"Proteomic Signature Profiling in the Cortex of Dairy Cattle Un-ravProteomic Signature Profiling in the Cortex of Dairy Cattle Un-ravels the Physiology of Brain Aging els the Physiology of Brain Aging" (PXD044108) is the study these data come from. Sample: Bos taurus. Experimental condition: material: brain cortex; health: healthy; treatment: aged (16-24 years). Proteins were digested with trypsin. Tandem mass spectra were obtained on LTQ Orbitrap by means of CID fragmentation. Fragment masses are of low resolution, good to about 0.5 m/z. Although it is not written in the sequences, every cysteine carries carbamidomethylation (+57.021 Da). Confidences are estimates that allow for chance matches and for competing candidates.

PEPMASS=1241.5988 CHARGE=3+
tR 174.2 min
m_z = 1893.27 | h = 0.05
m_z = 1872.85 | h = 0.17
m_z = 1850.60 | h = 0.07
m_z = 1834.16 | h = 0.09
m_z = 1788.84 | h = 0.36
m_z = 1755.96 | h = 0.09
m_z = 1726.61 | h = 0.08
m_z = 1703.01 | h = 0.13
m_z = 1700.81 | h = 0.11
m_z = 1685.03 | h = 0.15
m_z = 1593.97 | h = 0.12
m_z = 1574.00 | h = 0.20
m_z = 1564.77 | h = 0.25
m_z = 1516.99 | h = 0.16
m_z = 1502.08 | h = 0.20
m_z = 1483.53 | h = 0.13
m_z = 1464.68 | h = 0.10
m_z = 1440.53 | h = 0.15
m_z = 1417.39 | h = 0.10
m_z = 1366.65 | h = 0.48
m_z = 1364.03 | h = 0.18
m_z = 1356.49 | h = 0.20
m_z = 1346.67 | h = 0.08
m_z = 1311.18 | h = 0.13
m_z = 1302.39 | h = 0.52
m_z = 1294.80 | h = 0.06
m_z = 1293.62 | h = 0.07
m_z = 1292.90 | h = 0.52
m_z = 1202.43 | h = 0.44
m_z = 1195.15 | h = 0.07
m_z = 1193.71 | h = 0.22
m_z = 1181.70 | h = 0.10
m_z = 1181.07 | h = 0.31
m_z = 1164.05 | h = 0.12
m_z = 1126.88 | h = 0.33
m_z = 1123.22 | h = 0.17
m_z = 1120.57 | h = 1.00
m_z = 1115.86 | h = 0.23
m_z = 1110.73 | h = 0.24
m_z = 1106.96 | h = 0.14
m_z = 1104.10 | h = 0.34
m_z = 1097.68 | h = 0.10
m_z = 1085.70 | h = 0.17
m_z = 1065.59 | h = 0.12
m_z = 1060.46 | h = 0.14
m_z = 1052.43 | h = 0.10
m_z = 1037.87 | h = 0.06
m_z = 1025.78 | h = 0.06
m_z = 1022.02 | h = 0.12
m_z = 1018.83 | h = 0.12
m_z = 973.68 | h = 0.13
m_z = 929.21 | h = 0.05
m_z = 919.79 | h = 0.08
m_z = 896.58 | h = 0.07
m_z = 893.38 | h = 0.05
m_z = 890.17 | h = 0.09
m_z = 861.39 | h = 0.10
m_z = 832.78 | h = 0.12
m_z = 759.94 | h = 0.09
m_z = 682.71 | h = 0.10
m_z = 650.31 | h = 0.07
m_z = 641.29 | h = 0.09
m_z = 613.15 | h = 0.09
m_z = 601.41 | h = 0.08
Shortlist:
- ESGMNEEITEPEGISVAVQETEAPYISIACDLIK: 90%
Molecular formula: C159H256N38O60S2
Precursor mass error: +4.2 ppm
Matched intensity: 47%
Bond coverage: 13 of 33
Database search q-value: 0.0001
Source protein: Reticulon (RTN4, F1N405)
Precursor neutral mass: 3721.775 Da
Peaks accounted for: 832.78 (y7) | 919.79 (y8) | 1292.90 (y11) | 1364.03 (y12) | 682.71 (y12++) | 1593.97 (y14) | 1104.10 (y20++) | 1302.39 (y24++) | 1366.65 (y25++) | 1417.39 (y26++) | 1120.57 (b10) | 1346.67 (b12) | 1516.99 (b14) | 1703.01 (b16) | 1872.85 (b18) | 1065.59 (b20++) | 1788.84 (b33++) | 1834.16 (y16-NH3) | 1293.62 (y24-H2O++) | 973.68 (b9-H2O) | 1685.03 (b16-H2O) | 1755.96 (b17-H2O)